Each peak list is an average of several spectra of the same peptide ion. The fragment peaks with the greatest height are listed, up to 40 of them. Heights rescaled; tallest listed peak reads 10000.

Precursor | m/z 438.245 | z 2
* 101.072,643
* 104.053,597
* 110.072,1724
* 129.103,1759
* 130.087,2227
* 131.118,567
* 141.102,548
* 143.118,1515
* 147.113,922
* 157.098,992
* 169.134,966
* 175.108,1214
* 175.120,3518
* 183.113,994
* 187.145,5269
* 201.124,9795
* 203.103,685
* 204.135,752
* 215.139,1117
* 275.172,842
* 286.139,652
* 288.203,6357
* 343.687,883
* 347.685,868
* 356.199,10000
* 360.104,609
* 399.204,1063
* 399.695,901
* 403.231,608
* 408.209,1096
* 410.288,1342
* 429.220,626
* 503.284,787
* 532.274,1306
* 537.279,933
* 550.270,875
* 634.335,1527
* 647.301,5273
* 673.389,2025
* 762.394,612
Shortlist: {"TTGIDIAGK": "90%"}
Organism: Escherichia coli
Peaks accounted for:
- y1-H2O, 129.103
- y1-NH3, 130.087
- y1, 147.113
- a2, 175.108
- b2, 203.103
- y2, 204.135
- y3, 275.172
- y5, 503.284
- y7, 673.389

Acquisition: Sampled organism(s): Escherichia coli. Fragmentation was done with HCD.